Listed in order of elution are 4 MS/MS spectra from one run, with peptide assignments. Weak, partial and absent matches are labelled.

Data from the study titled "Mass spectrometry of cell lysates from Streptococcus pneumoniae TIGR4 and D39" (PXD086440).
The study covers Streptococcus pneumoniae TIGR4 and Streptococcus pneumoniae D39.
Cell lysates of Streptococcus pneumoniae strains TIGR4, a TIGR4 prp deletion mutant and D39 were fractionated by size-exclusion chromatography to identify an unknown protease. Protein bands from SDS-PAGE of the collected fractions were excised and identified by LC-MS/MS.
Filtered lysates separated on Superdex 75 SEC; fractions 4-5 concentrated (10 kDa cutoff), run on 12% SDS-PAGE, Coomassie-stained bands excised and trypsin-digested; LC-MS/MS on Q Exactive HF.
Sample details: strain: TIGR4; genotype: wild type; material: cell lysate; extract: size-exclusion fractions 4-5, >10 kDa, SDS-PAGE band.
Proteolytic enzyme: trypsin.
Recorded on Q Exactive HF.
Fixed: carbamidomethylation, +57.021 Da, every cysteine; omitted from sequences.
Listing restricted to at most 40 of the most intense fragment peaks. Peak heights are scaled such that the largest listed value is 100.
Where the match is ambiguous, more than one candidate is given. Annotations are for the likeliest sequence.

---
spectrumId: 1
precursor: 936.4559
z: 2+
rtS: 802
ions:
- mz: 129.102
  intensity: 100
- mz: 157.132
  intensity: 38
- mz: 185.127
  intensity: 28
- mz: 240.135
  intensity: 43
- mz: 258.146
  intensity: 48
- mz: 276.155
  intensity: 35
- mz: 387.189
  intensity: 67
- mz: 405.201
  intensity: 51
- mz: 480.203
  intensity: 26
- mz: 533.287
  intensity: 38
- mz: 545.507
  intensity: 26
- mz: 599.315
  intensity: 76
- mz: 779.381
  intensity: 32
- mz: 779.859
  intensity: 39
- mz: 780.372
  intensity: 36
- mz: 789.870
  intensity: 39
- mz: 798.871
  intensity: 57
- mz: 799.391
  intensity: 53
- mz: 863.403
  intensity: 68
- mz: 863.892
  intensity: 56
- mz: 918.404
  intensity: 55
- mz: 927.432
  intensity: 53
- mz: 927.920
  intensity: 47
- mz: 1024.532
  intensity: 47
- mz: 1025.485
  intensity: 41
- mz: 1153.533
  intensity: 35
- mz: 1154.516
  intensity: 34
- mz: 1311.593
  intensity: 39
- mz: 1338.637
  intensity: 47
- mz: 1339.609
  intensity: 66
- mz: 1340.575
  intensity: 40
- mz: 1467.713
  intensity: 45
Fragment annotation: y1-18 at 129.10 | a2 at 157.13 | b2 at 185.13 | y2-18 at 258.15 | y2 at 276.16 | y3-18 at 387.19 | y3 at 405.20 | y4 at 533.29 | b5 at 599.32 | y13(2+) at 779.86 | b14-18(2+) at 789.87 | b14(2+) at 798.87 | b15(2+) at 863.40 | parent-18(2+) at 927.43 | b9 at 1025.49 | b10 at 1154.52 | b12 at 1339.61 | b13 at 1467.71
Candidate: ALEERPAQ[+0.9840]EEGQKEEK (moderate); else ALEERPAQEEGQ[+0.9840]KEEK (very low)
Positional isomers that this scan does not fully resolve.

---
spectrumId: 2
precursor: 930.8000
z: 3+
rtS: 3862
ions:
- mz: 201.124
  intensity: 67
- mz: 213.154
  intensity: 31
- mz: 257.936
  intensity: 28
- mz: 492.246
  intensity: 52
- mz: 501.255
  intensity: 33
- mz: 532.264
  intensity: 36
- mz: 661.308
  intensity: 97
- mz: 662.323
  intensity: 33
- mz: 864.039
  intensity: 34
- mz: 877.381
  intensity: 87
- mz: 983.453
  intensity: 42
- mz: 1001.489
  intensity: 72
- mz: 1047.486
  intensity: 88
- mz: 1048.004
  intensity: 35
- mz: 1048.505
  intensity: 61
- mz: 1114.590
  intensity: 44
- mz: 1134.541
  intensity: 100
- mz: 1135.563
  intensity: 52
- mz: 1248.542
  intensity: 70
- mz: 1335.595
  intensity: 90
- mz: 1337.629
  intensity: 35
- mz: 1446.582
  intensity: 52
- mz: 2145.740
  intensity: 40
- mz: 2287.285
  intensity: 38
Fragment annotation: a2 at 201.12 | b9-18(2+) at 492.25 | b9(2+) at 501.26 | y4 at 532.26 | y5 at 661.31 | y7 at 877.38 | b9 at 1001.49 | y9 at 1047.49 | b10 at 1114.59 | y10 at 1134.54 | y11 at 1248.54 | y12 at 1335.60
Candidate: DLGTQKEQTIVIQSNSGLTDEEIDR with an M+1 precursor (high)
Modified residues: none | Chemical formula: C115H193N33O47

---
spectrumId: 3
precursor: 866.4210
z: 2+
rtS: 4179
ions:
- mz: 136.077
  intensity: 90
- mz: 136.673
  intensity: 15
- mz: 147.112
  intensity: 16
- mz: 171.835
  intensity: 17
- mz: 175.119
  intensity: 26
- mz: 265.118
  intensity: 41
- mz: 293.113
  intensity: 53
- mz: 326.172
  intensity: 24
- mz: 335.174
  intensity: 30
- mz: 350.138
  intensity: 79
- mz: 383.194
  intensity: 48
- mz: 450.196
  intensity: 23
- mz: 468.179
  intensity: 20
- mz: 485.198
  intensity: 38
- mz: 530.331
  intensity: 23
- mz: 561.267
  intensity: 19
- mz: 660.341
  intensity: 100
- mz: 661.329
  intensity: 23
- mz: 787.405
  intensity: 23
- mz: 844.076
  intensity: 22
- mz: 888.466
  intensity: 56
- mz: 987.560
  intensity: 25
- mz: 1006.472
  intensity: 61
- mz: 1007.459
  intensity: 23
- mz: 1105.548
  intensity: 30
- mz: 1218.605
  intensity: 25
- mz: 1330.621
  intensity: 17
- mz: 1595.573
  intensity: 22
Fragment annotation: immonium Y at 136.08 | y1 at 147.11 | a2 at 265.12 | b2 at 293.11 | int PLD at 326.17 | y3 at 335.17 | b3 at 350.14 | int PLDG at 383.19 | y4 at 450.20 | y6 at 660.34 | y10 at 1006.47 | y11 at 1105.55
Candidate: YEGYLVSTGTPLDGMK with an M+1 precursor (very high)
Modified residues: none | Chemical formula: C77H119N17O26S

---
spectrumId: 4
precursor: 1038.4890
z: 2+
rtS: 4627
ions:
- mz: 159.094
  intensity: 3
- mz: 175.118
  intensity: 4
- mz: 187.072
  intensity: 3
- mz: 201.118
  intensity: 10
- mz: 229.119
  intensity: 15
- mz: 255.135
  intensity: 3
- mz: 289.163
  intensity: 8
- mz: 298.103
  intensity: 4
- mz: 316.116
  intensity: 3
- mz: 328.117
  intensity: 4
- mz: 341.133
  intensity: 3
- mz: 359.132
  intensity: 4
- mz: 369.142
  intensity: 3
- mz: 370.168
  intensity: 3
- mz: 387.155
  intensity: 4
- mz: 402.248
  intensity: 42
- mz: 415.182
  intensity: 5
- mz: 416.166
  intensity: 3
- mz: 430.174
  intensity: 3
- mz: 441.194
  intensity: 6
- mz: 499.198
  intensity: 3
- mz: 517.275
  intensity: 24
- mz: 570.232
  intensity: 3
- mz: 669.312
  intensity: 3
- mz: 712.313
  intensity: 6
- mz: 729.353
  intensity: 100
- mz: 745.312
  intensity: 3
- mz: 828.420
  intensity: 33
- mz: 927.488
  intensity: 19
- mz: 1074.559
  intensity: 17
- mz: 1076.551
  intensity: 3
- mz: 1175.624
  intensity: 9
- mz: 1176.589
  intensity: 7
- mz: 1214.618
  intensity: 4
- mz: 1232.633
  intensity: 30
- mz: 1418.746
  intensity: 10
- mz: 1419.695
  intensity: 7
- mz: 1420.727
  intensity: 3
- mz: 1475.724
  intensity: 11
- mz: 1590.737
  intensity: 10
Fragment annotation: immonium W at 159.09 | y1 at 175.12 | int AD at 187.07 | b2 at 229.12 | y3 at 289.16 | int EAD-18 at 298.10 | int EAD at 316.12 | int PDD at 328.12 | y4 at 402.25 | b4 at 415.18 | int AN[+0.9840]GW at 430.17 | y5 at 517.28 | y7-17 at 712.31 | y7 at 729.35 | y8 at 828.42 | y9 at 927.49 | y10 at 1074.56 | y11 at 1175.62 | y12-18 at 1214.62 | y12 at 1232.63 | y14 at 1475.72 | y15 at 1590.74
Candidate: VEADAN[+0.9840]GWGTFVVPDDIGGR (high)
Modified residues: deamidation on N6 | Chemical formula: C91H134N24O32 | Precursor error: +1.9 ppm